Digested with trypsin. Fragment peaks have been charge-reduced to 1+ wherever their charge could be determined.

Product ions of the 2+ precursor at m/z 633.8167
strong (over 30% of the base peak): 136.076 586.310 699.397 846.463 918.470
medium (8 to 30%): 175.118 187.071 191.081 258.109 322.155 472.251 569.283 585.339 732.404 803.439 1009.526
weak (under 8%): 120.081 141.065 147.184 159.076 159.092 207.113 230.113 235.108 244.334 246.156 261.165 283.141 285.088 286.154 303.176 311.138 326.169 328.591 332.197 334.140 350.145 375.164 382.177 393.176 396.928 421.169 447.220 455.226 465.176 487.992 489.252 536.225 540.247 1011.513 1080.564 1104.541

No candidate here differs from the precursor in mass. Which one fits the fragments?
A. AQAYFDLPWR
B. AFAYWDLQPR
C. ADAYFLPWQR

The answer is C, ADAYFLPWQR.

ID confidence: 0.99
Peak labels:
175.118 y1
303.176 y2
489.252 y3
586.310 y4
699.397 y5
846.463 y6
1009.526 y7
1080.564 y8
187.071 b2
258.109 b3
421.169 b4
286.154 y2-NH3
569.283 y4-NH3
159.076 a2
230.113 a3
393.176 a4
207.113 AY-CO internal
235.108 AY internal
311.138 YF internal
382.177 AYF internal
120.081 imm. F
136.076 imm. Y
159.092 imm. W